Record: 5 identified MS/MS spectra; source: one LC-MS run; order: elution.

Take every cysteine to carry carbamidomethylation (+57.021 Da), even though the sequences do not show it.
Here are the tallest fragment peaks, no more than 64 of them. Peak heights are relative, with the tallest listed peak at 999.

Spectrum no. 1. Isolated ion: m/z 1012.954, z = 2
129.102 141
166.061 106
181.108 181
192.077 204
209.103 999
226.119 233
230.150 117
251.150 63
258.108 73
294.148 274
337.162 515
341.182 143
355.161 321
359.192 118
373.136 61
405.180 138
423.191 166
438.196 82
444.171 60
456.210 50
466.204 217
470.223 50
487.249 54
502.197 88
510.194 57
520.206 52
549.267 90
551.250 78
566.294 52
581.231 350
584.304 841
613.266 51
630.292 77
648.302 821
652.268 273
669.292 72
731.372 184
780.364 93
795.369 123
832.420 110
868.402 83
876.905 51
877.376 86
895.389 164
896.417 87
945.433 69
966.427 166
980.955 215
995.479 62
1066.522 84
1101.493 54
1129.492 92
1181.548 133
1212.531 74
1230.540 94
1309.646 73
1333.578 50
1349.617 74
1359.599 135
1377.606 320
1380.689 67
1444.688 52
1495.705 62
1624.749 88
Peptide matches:
* AHQEDAKDAYTFPQEM(ox)K (confidence 99%)
Ion assignments:
m/z 129.102: y1-H2O+
m/z 181.108: a2+
m/z 209.103: b2+
m/z 226.119: int. PQ
m/z 230.150: y2-CH4SO+
m/z 258.108: int. QE
m/z 294.148: y2+
m/z 337.162: b3+
m/z 355.161: int. PQE
m/z 359.192: y3-CH4SO+
m/z 373.136: int. QED
m/z 405.180: y3-H2O+
m/z 423.191: y3+
m/z 444.171: int. QEDA
m/z 466.204: b4+
m/z 487.249: y4-CH4SO+
m/z 502.197: int. PQEM(ox)
m/z 510.194: int. HQED
m/z 551.250: y4+
m/z 581.231: b5+
m/z 584.304: y5-CH4SO+
m/z 630.292: y5-H2O+
m/z 648.302: y5+
m/z 652.268: b6+
m/z 731.372: y6-CH4SO+
m/z 780.364: b7+
m/z 795.369: y6+
m/z 832.420: y7-CH4SO+
m/z 877.376: b8-H2O+
m/z 895.389: b8+
m/z 896.417: y7+
m/z 966.427: b9+
m/z 980.955: p-CH4SO++
m/z 995.479: y8-CH4SO+
m/z 1066.522: y9-CH4SO+
m/z 1101.493: a10+
m/z 1129.492: b10+
m/z 1181.548: y10-CH4SO+
m/z 1212.531: b11-H2O+
m/z 1230.540: b11+
m/z 1309.646: y11-CH4SO+
m/z 1349.617: a12+
m/z 1359.599: b12-H2O+
m/z 1377.606: b12+
m/z 1444.688: y12+
m/z 1495.705: y13-CH4SO+
m/z 1624.749: y14-CH4SO+

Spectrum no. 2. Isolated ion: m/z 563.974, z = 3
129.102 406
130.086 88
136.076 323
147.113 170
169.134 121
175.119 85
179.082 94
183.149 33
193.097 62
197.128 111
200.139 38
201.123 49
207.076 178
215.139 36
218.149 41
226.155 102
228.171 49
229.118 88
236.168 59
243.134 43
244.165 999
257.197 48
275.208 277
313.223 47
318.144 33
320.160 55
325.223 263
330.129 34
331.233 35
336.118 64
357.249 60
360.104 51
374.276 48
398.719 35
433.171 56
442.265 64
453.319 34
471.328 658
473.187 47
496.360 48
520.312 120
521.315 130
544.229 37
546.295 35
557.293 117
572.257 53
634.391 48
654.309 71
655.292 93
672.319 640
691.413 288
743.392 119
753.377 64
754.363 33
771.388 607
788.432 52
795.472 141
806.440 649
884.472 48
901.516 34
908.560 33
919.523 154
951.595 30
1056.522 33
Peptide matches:
* KALEDDVIDGYPVKK (confidence 99%)
Ion assignments:
m/z 129.102: y1-H2O+
m/z 130.086: y1-NH3+
m/z 136.076: imm(Y)
m/z 147.113: y1+
m/z 169.134: int. PV-CO
m/z 197.128: int. PV
m/z 200.139: b2+
m/z 201.123: int. ID-CO
m/z 215.139: int. LE-CO
m/z 228.171: int. VK
m/z 229.118: int. ID
m/z 236.168: y4++
m/z 243.134: int. LE
m/z 257.197: y2-H2O+
m/z 275.208: y2+
m/z 313.223: b3+
m/z 318.144: int. GYP
m/z 325.223: int. PVK
m/z 330.129: int. DDV
m/z 336.118: int. DGY
m/z 357.249: y3-NH3+
m/z 360.104: int. EDD
m/z 374.276: y3+
m/z 433.171: int. DGYP
m/z 442.265: b4+
m/z 453.319: y4-H2O+
m/z 471.328: y4+
m/z 473.187: int. LEDD
m/z 557.293: b5+
m/z 634.391: y5+
m/z 654.309: b6-H2O+
m/z 655.292: b6-NH3+
m/z 672.319: b6+
m/z 691.413: y6+
m/z 743.392: a7+
m/z 753.377: b7-H2O+
m/z 754.363: b7-NH3+
m/z 771.388: b7+
m/z 788.432: y7-H2O+
m/z 806.440: y7+
m/z 884.472: b8+
m/z 901.516: y8-H2O+
m/z 919.523: y8+
m/z 1056.522: b10+

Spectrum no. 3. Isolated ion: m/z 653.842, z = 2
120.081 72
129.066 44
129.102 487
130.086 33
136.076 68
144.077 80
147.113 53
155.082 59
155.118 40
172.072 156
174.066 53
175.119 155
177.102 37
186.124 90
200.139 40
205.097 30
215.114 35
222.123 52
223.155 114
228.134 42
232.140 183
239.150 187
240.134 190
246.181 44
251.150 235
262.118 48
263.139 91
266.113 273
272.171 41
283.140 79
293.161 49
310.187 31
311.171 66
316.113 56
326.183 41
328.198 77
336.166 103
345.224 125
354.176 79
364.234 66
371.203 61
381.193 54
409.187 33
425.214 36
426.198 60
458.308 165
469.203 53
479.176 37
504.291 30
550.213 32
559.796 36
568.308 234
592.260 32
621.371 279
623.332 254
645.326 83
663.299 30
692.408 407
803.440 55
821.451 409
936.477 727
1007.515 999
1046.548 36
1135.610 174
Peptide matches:
* (carb)-QKADEAYLIGR (confidence 99%)
Ion assignments:
m/z 136.076: imm(Y)
m/z 144.077: a1+
m/z 172.072: b1+
m/z 175.119: y1+
m/z 200.139: int. KA
m/z 215.114: y2-NH3+
m/z 232.140: y2+
m/z 272.171: a2+
m/z 283.140: b2-NH3+
m/z 316.113: int. ADE
m/z 328.198: y3-NH3+
m/z 345.224: y3+
m/z 354.176: b3-NH3+
m/z 371.203: b3+
m/z 458.308: y4+
m/z 469.203: b4-NH3+
m/z 479.176: int. DEAY
m/z 559.796: y10-NH3++
m/z 568.308: y10++
m/z 621.371: y5+
m/z 645.326: p-NH3++
m/z 692.408: y6+
m/z 803.440: y7-H2O+
m/z 821.451: y7+
m/z 936.477: y8+
m/z 1007.515: y9+
m/z 1135.610: y10+

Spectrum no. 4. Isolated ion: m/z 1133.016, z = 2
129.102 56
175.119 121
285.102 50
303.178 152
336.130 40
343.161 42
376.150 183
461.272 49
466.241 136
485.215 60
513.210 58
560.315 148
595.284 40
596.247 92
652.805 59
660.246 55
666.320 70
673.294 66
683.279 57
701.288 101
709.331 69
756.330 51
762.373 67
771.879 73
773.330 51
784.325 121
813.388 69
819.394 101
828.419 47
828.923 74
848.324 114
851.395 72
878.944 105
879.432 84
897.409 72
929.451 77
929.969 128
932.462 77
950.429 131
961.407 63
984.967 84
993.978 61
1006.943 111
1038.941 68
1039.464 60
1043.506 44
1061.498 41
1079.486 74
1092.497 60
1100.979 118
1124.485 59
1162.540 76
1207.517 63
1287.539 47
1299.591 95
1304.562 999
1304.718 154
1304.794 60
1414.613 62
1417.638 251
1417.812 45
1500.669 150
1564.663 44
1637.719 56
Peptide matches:
* TSPYDHM(ox)LPGAEHFAEYAGR (confidence 99%)
Ion assignments:
m/z 175.119: y1+
m/z 303.178: y3+
m/z 466.241: y4+
m/z 595.284: y5+
m/z 652.805: y12++
m/z 666.320: y6+
m/z 673.294: a6+
m/z 683.279: b6-H2O+
m/z 701.288: b6+
m/z 784.325: b7-CH4SO+
m/z 813.388: y7+
m/z 819.394: y15-CH4SO++
m/z 848.324: b7+
m/z 851.395: y15++
m/z 897.409: b8-CH4SO+
m/z 961.407: b8+
m/z 1079.486: y9+
m/z 1124.485: p-NH3++

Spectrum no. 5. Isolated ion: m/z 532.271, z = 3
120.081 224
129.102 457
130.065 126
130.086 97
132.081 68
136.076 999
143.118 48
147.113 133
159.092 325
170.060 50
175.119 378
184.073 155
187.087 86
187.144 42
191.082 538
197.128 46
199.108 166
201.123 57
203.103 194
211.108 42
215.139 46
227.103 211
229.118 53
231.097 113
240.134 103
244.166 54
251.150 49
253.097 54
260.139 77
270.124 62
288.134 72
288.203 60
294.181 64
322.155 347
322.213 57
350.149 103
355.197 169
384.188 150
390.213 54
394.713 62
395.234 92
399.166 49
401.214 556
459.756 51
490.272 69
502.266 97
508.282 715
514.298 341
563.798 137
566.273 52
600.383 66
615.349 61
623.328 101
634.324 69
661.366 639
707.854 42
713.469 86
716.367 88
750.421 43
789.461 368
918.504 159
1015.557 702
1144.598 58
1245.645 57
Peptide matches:
* YWTEPEKFLPER (confidence 99%)
Ion assignments:
m/z 120.081: imm(F)
m/z 136.076: imm(Y)
m/z 159.092: imm(W)
m/z 175.119: y1+
m/z 199.108: int. EP-CO
m/z 203.103: int. TE-CO
m/z 227.103: int. EP
m/z 231.097: int. TE
m/z 260.139: int. WT-CO
m/z 270.124: int. WT-H2O
m/z 288.134: int. WT
m/z 322.155: a2+
m/z 350.149: b2+
m/z 355.197: int. PEK
m/z 384.188: y3-NH3+
m/z 395.234: y6++
m/z 401.214: y3+
m/z 459.756: y7++
m/z 502.266: int. PEKF
m/z 508.282: y8++
m/z 514.298: y4+
m/z 563.798: y9-H2O++
m/z 615.349: int. PEKFL
m/z 623.328: y10++
m/z 661.366: y5+
m/z 707.854: y11-NH3++
m/z 716.367: y11++
m/z 789.461: y6+
m/z 918.504: y7+
m/z 1015.557: y8+
m/z 1144.598: y9+
m/z 1245.645: y10+

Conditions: Taxon: Homo sapiens. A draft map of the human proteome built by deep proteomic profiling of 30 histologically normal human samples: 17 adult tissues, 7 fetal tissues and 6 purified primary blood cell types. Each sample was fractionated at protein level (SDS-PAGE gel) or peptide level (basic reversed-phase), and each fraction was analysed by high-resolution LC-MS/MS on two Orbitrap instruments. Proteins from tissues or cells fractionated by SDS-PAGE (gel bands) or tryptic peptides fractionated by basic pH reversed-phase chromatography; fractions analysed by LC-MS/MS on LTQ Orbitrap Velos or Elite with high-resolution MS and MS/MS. Sample details: clinical group: histologically normal; time: fetal; material: liver; extract: basic reversed-phase peptide fractionation; method: basic reversed-phase fractionation, LTQ Orbitrap Elite; fraction: 17. For digestion, trypsin was used. The fragmentation method was HCD.